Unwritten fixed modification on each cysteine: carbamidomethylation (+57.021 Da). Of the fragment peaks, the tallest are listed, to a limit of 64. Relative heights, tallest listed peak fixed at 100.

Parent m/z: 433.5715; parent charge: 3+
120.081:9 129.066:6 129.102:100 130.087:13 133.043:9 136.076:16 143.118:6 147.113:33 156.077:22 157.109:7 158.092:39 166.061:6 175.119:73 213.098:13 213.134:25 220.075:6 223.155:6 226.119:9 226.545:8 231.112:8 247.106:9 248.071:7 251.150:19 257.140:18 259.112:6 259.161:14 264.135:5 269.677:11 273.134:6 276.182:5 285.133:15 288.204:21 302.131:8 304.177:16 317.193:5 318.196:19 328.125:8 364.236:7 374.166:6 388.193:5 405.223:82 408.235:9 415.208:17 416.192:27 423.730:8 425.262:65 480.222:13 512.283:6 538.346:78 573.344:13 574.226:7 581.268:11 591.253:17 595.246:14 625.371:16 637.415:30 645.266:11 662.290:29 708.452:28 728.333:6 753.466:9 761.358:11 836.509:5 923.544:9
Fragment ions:
imm C(cam)	133.043
y1-H2O	157.109
y1-NH3	158.092
y1	175.119
y3++	213.134
int(CS-CO)	220.075
int(IH-CO)	223.155
int(CS)	248.071
int(IH)	251.150
y4++	269.677
y2	288.204
int(IHL)	364.236
int(SSQA)	374.166
y3-NH3	408.235
y3	425.262
y4	538.346
b5-NH3	574.226
b5	591.253
y5	637.415
b6-NH3	645.266
b6	662.290
y6	708.452
b7	761.358
y7	836.509
y8	923.544
Candidate sequences: {"KCSSQAVIHLR": "99%"}
Modifications: only the fixed ones
Formula: C54H95N19O16S
Precursor error: +0.1 ppm
Backbone bonds with an ion: 8 of 10
From protein: TIGR00269 family protein (Ferpe_1290, H9UCX7)
Taxon: Fervidobacterium pennivorans
Neutral mass: 1297.693 Da

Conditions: The sample originates from Fervidobacterium pennivorans DSM 9078. The sample: strain: DSM 9078; genome: CP003260. Protein cleavage by trypsin. Acquired on Orbitrap Exploris 480.